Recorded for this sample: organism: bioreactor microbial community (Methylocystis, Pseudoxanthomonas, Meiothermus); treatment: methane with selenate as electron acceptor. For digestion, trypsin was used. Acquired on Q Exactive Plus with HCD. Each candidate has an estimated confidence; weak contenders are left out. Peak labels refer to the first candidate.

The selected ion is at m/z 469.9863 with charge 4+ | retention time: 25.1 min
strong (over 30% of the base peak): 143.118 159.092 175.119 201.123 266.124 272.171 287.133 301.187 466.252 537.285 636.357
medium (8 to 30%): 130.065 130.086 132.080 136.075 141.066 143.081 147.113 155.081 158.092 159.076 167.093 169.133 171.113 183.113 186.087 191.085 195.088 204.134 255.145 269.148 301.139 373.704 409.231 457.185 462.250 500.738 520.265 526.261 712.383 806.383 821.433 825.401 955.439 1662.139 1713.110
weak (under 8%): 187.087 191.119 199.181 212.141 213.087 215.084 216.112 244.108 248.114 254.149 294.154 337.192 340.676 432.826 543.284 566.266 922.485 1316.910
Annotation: 141.066 internal AS-H2O; 143.118 internal VA-CO; 155.081 b2; 158.092 y1-NH3; 159.076 internal AS; 167.093 internal GH-CO; 171.113 internal VA; 175.119 y1; 186.087 internal GQ; 195.088 internal GH; 254.149 b3; 255.145 y2-NH3; 266.124 internal GHA; 269.148 y5++; 272.171 y2; 287.133 internal TGQ; 294.154 internal VGH; 409.231 y3; 466.252 y4; 520.265 y5-NH3; 537.285 y5; 636.357 y6; 821.433 y8; 922.485 y9; 955.439 b10
Ranking: {"GPVGHAFASMTGQVAGHPR": "99%"}
Mods: none | Chemical formula: C81H125N27O23S | Calculated mass: 1875.9162 Da | Precursor mass error: -0.1 ppm | Matched intensity: 64% | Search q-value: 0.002 | Protein match: Formaldehyde-activating enzyme domain-containing protein (LMG27198_12720, A0A9W6GSY5) | Position in protein: 35-53 | Neutral mass: 1875.916 Da | Residues the ladder does not order: G1-P2, G4-M10, G12-Q13